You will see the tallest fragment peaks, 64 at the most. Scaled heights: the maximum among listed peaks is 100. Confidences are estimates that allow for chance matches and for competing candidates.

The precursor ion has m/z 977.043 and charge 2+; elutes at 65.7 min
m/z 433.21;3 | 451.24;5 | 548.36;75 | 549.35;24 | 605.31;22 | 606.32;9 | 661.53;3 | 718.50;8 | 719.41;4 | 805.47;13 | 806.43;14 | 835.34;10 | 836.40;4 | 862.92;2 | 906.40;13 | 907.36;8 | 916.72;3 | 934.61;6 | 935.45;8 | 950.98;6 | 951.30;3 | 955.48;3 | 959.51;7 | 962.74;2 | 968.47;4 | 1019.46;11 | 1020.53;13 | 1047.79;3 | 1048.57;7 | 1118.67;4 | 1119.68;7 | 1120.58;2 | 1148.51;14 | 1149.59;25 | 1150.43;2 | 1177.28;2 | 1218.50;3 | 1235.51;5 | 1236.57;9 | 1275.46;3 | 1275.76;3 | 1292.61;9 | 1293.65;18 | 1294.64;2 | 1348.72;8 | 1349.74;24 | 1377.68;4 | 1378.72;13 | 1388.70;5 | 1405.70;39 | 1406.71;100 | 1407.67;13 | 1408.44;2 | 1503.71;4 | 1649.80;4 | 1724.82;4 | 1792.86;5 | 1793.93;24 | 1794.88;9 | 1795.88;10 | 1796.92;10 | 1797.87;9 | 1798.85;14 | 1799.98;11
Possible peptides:
1. [TMTpro]-GAGDTEALESGLPK[TMTpro] (confidence 99%)
Mods: a TMTpro tag on the N-terminus and a TMTpro tag on K14; Theoretical neutral mass: 1952.0712 Da; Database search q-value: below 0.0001; Protein match: non-specific serine/threonine protein kinase (KY5_2389c, A0A291Q7F2); Organism: Streptomyces formicae; Measured neutral mass: 1952.071 Da; Order not shown by the fragments: G1-A2, G3-D4, T5-E6
Fragment assignments: 433.21 [b2]; 451.24 [y1]; 548.36 [y2]; 549.35 [y2 isotope]; 605.31 [b4]; 606.32 [b4 isotope]; 661.53 [y3]; 718.50 [y4]; 719.41 [y4 isotope]; 805.47 [y5]; 835.34 [b6]; 836.40 [b6 isotope]; 906.40 [b7]; 907.36 [b7 isotope]; 934.61 [y6]; 1019.46 [b8]; 1118.67 [y8]; 1148.51 [b9]; 1218.50 [b10-NH3]; 1235.51 [b10]; 1292.61 [b11]; 1348.72 [y10]; 1377.68 [a12]; 1405.70 [b12]; 1503.71 [y12-NH3]

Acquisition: Species of origin: Streptomyces formicae. The protease here was trypsin. Peptides were fragmented with CID and the spectra were recorded on Orbitrap Eclipse. Fragment masses are of low resolution, good to about 0.5 m/z.